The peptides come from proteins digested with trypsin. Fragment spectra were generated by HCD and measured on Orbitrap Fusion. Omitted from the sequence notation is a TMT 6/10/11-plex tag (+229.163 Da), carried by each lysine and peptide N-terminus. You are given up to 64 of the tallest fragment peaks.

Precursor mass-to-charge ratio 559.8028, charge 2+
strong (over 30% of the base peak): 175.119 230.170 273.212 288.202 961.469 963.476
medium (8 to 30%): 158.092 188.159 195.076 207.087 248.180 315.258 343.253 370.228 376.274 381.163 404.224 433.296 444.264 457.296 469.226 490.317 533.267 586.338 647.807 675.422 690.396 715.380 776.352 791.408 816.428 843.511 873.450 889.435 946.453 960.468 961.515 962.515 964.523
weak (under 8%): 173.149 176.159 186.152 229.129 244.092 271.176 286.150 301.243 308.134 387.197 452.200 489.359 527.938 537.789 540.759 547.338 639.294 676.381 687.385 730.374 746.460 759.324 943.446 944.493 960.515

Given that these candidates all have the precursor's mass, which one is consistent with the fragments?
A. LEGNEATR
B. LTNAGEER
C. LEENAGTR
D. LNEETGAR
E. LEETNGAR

The peptide is LNEETGAR (D).

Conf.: 0.99
Annotation: {"158.092": "y1-17", "175.119": "y1", "229.129": "y2-17", "230.170": "whole tag", "286.150": "y3-17", "315.258": "a1", "343.253": "b1", "387.197": "y4-17", "404.224": "y4", "457.296": "b2", "533.267": "y5", "586.338": "b3", "687.385": "a4", "715.380": "b4", "759.324": "y7-17", "776.352": "y7", "816.428": "b5", "873.450": "b6", "944.493": "b7"}